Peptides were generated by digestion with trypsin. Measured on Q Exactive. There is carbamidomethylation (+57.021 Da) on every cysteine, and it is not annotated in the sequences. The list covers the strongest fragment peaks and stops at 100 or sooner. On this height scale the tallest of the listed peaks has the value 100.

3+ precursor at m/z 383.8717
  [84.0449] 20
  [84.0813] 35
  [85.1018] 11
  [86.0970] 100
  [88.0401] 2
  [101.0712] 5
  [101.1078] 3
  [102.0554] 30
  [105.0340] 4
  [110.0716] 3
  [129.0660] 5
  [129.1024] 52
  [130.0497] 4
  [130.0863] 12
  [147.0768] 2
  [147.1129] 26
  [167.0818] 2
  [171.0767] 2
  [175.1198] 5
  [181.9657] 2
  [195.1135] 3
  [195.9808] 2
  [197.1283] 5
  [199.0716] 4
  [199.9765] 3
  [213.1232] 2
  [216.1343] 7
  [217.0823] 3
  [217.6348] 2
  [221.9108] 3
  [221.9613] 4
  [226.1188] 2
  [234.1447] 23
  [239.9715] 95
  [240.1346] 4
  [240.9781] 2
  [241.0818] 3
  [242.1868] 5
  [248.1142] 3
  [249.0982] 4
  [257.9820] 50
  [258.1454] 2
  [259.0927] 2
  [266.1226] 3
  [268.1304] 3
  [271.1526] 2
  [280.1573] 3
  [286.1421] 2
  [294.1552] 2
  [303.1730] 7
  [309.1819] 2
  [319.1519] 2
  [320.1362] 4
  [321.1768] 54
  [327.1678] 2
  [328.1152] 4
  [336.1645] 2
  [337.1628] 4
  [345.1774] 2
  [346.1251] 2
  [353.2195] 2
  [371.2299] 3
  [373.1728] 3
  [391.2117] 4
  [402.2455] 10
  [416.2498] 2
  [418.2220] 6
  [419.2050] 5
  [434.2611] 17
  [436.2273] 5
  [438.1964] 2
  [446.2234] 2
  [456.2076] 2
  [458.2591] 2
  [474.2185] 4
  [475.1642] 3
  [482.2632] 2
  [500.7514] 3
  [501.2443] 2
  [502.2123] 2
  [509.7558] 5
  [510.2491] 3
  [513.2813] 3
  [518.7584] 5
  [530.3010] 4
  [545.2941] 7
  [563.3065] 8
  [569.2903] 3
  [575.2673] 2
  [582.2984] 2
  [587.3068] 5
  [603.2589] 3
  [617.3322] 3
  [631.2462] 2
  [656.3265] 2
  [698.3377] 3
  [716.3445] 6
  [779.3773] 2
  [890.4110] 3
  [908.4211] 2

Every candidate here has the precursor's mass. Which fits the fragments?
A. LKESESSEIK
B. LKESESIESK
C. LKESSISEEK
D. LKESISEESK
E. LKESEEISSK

It's E: LKESEEISSK.

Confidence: high, 99%
Fragment assignments: Imm-E-H2O = 84.0449 | Imm-K-NH3 = 84.0813 | Imm-L/I = 86.0970 | Imm-K = 101.1078 | Imm-E = 102.0554 | y(1)-H2O = 129.1024 | y(1)-NH3 = 130.0863 | y(1) = 147.1129 | y(2)-H2O = 216.1343 | y(4)^2+ = 217.6348 | y(2) = 234.1447 | b(2) = 242.1868 | b(5)^2+ = 294.1552 | y(3) = 321.1768 | int(KES-H2O) = 327.1678 | int(ESE-H2O) = 328.1152 | int(KES) = 345.1774 | int(ESE) = 346.1251 | b(3)-H2O = 353.2195 | b(3) = 371.2299 | y(4)-H2O = 416.2498 | y(4) = 434.2611 | b(4) = 458.2591 | int(KESE) = 474.2185 | int(ESEE) = 475.1642 | y(9)-H2O^2+ = 509.7558 | y(9)-NH3^2+ = 510.2491 | y(9)^2+ = 518.7584 | y(5)-H2O = 545.2941 | y(5) = 563.3065 | b(5)-H2O = 569.2903 | b(5) = 587.3068 | b(6)-H2O = 698.3377 | b(6) = 716.3445 | y(7) = 779.3773 | y(8)-H2O = 890.4110 | y(8) = 908.4211